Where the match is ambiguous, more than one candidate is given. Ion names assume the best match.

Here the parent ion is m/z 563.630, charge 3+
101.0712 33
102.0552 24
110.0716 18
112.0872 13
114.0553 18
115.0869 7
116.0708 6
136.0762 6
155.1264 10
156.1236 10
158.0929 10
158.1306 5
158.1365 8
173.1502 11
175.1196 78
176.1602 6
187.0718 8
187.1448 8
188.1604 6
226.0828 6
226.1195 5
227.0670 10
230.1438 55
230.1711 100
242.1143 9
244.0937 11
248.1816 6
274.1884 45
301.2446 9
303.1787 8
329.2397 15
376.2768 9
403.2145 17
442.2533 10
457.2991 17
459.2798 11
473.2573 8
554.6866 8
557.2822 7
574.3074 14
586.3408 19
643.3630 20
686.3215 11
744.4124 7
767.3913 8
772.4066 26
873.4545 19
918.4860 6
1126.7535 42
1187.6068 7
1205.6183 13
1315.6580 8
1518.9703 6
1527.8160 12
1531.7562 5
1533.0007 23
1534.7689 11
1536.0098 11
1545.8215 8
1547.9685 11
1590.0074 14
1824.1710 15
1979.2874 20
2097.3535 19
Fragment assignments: 175.12 -> y1 +R | 459.28 -> y4 +GAR | 230.14 -> y4(2+) | 574.31 -> y5 +D | 329.24 -> b1 +(+229.16)-V | 457.30 -> b2 +Q | 586.34 -> b3 +E | 643.36 -> b4 +G | 772.41 -> b5 +E | 873.45 -> b6 +T | 158.09 -> y1-NH3 | 442.25 -> y4-NH3 | 557.28 -> y5-NH3 | 686.32 -> y6-NH3 | 301.24 -> a1 | 744.41 -> a5 | 244.09 -> DGA internal | 101.07 -> Imm-Q | 102.06 -> Imm-E | 112.09 -> Imm-R-NH3 | 230.17 -> tag ion
What it could be:
- (+229.16)-VQEGETIEDGARR (high)
Formula: C66[13C]4H118N21[15N]O26
Matched intensity: 51%
Bond coverage: 9 of 12
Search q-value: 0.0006
Taxon: Homo sapiens
Observed mass: 1687.868 Da
Residues the ladder does not order: I7-E8, G10-R12

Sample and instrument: Taxonomy: Homo sapiens. Recorded for this sample: strain: iPSC line with NKX2-1 GFP and SFTPC tdTomato reporters; material: iPSC-derived alveolar epithelial type 2 cells; genotype: doxycycline-inducible KRAS G12D in AAVS1; extract: whole proteome; tmt mix: doxycycline vs vehicle. Proteolysis was carried out with trypsin. Acquired on Q Exactive HF-X. Fragment m/z values are singly charged equivalents where a charge could be assigned, and as recorded otherwise.